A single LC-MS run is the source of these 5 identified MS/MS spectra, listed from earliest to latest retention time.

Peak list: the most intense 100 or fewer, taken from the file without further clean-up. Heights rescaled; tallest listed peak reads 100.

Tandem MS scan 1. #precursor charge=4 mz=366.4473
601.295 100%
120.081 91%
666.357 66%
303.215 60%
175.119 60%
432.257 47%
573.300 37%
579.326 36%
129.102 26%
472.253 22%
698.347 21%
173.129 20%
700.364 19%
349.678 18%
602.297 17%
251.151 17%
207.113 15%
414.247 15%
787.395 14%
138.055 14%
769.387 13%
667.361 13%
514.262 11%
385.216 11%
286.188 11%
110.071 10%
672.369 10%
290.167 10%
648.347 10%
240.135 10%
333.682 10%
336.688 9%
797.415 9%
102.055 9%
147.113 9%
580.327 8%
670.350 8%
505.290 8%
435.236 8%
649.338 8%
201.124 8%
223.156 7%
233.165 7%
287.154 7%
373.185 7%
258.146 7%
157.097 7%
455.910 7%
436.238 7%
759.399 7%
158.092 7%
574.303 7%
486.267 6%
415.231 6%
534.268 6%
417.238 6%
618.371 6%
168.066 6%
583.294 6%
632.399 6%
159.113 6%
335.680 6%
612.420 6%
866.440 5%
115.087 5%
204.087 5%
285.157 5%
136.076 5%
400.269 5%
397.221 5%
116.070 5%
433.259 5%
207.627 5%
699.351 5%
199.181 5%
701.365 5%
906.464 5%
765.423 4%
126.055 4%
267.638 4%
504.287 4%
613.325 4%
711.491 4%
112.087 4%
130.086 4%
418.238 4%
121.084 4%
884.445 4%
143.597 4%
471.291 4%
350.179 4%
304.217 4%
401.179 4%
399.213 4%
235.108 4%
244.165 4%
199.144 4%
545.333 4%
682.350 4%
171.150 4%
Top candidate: PSIRDEVSFEKR
P(correct): 99%
Alternatives: none found
Elemental formula: C63H103N19O21 | Cleavages seen: 8 of 11 | Organism: Toxoplasma gondii
Peak labels: 175.12 (y1), 303.22 (y2), 432.26 (y3), 579.33 (y4), 290.17 (y4++), 666.36 (y5), 333.68 (y5++), 765.42 (y6), 455.91 (y11+++), 285.16 (b5++), 698.35 (b6), 349.68 (b6++), 797.42 (b7), 399.21 (b7++), 884.45 (b8), 158.09 (y1-NH3), 286.19 (y2-NH3), 143.60 (y2-NH3++), 414.25 (y3-H2O), 415.23 (y3-NH3), 207.63 (y3-H2O++), 648.35 (y5-H2O), 649.34 (y5-NH3), 866.44 (b8-H2O), 157.10 (a2), 670.35 (a6), 173.13 (internal SI-CO), 201.12 (internal SI), 207.11 (internal SF-CO), 235.11 (internal SF), 240.14 (internal EK-H2O), 258.15 (internal EK), 401.18 (internal RDE), 472.25 (internal SIRD), 514.26 (internal IRDE), 102.06 (E immonium), 112.09 (R-NH3 immonium), 120.08 (F immonium), 121.08 (F immonium 13C), 304.22 (y2 13C), 350.18 (b6++ 13C), 433.26 (y3 13C), 580.33 (y4 13C), 667.36 (y5 13C), 699.35 (b6 13C)

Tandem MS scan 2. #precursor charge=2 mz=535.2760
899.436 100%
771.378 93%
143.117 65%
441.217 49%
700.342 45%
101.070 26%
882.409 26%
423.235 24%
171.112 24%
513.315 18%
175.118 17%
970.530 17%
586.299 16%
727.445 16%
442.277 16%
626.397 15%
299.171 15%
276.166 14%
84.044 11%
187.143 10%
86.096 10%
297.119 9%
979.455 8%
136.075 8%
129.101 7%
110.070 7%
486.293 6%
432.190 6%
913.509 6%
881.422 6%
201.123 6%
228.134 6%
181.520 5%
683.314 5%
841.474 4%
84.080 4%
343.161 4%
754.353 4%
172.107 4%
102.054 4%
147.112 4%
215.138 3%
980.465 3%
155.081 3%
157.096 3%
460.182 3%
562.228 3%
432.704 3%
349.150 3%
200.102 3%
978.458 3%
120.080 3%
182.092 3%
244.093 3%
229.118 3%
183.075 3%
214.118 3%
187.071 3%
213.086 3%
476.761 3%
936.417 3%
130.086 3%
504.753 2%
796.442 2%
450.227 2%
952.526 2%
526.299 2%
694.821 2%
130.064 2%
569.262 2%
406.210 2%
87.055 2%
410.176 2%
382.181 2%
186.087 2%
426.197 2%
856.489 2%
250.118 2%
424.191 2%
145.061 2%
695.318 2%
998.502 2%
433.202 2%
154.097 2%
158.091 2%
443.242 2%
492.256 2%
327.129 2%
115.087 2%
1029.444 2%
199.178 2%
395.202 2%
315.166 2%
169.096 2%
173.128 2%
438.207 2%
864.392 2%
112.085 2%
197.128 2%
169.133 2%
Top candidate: AVQANYFTR
P(correct): 99%
Alternatives: none found
Elemental formula: C48H72N14O14 | Cleavages seen: 8 of 8 | Organism: Toxoplasma gondii
Peak labels: 175.12 (y1), 276.17 (y2), 423.24 (y3), 586.30 (y4), 700.34 (y5), 771.38 (y6), 899.44 (y7), 998.50 (y8), 171.11 (b2), 299.17 (b3), 158.09 (y1-NH3), 406.21 (y3-NH3), 683.31 (y5-NH3), 754.35 (y6-NH3), 881.42 (y7-H2O), 882.41 (y7-NH3), 441.22 (y7-H2O++), 143.12 (a2), 172.11 (internal QA-CO), 186.09 (internal AN), 200.10 (internal QA), 228.13 (internal VQ), 349.15 (internal ANY), 84.04 (Q-NH3 immonium), 87.06 (N immonium), 101.07 (Q immonium), 112.09 (R-NH3 immonium), 120.08 (F immonium), 136.08 (Y immonium)

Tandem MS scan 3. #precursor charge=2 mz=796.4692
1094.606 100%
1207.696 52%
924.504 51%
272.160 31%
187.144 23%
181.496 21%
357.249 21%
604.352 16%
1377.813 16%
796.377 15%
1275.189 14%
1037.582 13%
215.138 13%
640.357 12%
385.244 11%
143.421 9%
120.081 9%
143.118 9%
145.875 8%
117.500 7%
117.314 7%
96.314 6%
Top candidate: TIGIIGLGQVGTHVAR
P(correct): 90%
Alternatives: none found
Elemental formula: C70H122N22O20 | Cleavages seen: 7 of 15 | Organism: Toxoplasma gondii
Peak labels: 640.36 (y6), 924.50 (y9), 1037.58 (y10), 1094.61 (y11), 1207.70 (y12), 604.35 (y12++), 1377.81 (y14), 215.14 (b2), 272.16 (b3), 385.24 (b4), 187.14 (a2), 357.25 (a4)

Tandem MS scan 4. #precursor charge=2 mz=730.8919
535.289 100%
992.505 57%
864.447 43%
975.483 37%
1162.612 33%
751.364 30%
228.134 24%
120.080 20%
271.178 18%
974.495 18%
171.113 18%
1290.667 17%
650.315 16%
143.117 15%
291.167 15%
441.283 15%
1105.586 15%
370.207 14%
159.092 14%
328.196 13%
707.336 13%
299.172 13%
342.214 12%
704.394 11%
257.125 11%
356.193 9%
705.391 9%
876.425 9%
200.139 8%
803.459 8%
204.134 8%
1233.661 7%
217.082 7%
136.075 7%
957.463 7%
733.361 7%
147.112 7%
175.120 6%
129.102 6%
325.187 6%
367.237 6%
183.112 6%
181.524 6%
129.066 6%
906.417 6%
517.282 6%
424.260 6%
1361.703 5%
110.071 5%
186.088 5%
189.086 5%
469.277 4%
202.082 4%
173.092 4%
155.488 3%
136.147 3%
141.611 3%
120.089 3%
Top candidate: VAGAGIQLTDPFSGK
P(correct): 99%
Alternatives: none found
Elemental formula: C65H105N17O21 | Cleavages seen: 13 of 14 | Organism: Toxoplasma gondii
Peak labels: 147.11 (y1), 204.13 (y2), 291.17 (y3), 535.29 (y5), 650.32 (y6), 751.36 (y7), 864.45 (y8), 992.51 (y9), 1105.59 (y10), 1162.61 (y11), 1290.67 (y13), 1361.70 (y14), 171.11 (b2), 228.13 (b3), 299.17 (b4), 356.19 (b5), 469.28 (b6), 129.10 (y1-H2O), 517.28 (y5-H2O), 974.50 (y9-H2O), 975.48 (y9-NH3), 143.12 (a2), 200.14 (a3), 271.18 (a4), 328.20 (a5), 441.28 (a6), 129.07 (internal AG), 186.09 (internal GAG), 189.09 (internal TD-CO), 217.08 (internal TD), 257.13 (internal AGAG), 370.21 (internal AGIQ), 120.08 (F immonium)

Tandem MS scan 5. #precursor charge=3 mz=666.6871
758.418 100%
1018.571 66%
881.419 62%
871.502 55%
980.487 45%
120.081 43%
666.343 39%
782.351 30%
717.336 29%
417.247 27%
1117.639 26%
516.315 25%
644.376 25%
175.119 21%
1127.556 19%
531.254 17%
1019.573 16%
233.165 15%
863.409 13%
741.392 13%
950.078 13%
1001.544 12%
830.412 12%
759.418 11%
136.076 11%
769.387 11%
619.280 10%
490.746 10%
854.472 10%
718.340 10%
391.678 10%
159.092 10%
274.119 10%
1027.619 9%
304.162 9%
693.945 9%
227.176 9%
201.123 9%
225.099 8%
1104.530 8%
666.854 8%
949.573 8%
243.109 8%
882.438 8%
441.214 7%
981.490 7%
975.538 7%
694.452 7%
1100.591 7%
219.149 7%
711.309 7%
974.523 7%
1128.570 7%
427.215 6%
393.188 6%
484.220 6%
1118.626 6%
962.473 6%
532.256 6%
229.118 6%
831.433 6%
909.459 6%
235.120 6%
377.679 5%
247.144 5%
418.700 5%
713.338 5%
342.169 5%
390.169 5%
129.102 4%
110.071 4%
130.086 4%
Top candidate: APHSPEYVVFLNQVLER
P(correct): 99%
Alternatives: none found
Elemental formula: C92H140N24O26 | Cleavages seen: 12 of 16 | Organism: Toxoplasma gondii
Peak labels: 175.12 (y1), 304.16 (y2), 417.25 (y3), 516.32 (y4), 644.38 (y5), 758.42 (y6), 871.50 (y7), 1018.57 (y8), 1117.64 (y9), 393.19 (b4), 619.28 (b6), 782.35 (b7), 391.68 (b7++), 881.42 (b8), 441.21 (b8++), 980.49 (b9), 490.75 (b9++), 1127.56 (b10), 741.39 (y6-NH3), 854.47 (y7-NH3), 1001.54 (y8-NH3), 863.41 (b8-H2O), 962.47 (b9-H2O), 219.15 (internal VF-CO), 225.10 (internal HS), 235.12 (internal PH), 243.11 (internal NQ), 247.14 (internal VF), 390.17 (internal PEY), 711.31 (internal PHSPEY), 110.07 (H immonium), 120.08 (F immonium), 136.08 (Y immonium), 759.42 (y6 13C), 981.49 (b9 13C), 1019.57 (y8 13C)

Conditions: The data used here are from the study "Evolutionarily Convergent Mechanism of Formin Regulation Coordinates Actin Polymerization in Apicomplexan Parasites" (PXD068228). The sample was obtained from Toxoplasma gondii ME49. Sample details: strain: ME49; extract: in-gel tryptic digest. Proteolysis was carried out with trypsin. The mass spectrometer used for acquisition was Orbitrap Eclipse.